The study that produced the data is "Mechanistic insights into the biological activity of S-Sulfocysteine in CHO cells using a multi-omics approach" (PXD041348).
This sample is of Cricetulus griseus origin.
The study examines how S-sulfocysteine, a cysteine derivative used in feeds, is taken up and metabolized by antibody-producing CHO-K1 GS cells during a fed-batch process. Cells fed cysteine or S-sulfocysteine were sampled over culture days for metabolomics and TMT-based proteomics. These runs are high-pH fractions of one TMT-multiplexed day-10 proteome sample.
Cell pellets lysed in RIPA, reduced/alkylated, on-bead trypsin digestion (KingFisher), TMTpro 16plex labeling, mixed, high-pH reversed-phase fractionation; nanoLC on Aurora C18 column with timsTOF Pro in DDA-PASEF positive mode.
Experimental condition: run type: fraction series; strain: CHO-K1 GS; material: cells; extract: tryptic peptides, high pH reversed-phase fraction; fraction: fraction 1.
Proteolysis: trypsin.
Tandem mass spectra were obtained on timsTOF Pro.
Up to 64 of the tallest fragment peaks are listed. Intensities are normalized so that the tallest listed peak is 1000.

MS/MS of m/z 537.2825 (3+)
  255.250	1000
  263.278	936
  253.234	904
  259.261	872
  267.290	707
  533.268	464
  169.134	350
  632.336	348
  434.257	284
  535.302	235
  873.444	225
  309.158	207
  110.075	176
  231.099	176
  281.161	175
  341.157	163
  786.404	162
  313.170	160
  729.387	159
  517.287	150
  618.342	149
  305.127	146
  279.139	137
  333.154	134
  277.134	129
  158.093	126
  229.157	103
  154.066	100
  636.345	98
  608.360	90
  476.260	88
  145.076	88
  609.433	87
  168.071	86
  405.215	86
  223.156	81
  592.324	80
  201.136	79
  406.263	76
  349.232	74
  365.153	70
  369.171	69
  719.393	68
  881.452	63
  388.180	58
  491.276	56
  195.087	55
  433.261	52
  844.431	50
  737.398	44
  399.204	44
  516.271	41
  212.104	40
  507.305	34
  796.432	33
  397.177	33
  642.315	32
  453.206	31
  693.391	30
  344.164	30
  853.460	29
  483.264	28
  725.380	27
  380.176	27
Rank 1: [+304.2071]-ETTTSGPVGATER (0.99)
Monoisotopic mass: 1608.8280 Da | Precursor mass error: -1.4 ppm | Bond coverage: 9 of 12 | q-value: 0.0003 | Observed mass: 1608.826 Da | Residues whose order the peaks leave open: G9-A10, T11-R13
Interpreted peaks:
m/z 158.09: y1-NH3
m/z 388.18: y3-NH3
m/z 405.22: y3
m/z 406.26: a1
m/z 434.26: b1
m/z 507.31: a2
m/z 517.29: b2-H2O
m/z 533.27: y5
m/z 535.30: b2
m/z 608.36: a3
m/z 618.34: b3-H2O
m/z 632.34: y6
m/z 636.35: b3
m/z 719.39: b4-H2O
m/z 729.39: y7
m/z 737.40: b4
m/z 786.40: y8
m/z 853.46: a6
m/z 873.44: y9
m/z 881.45: b6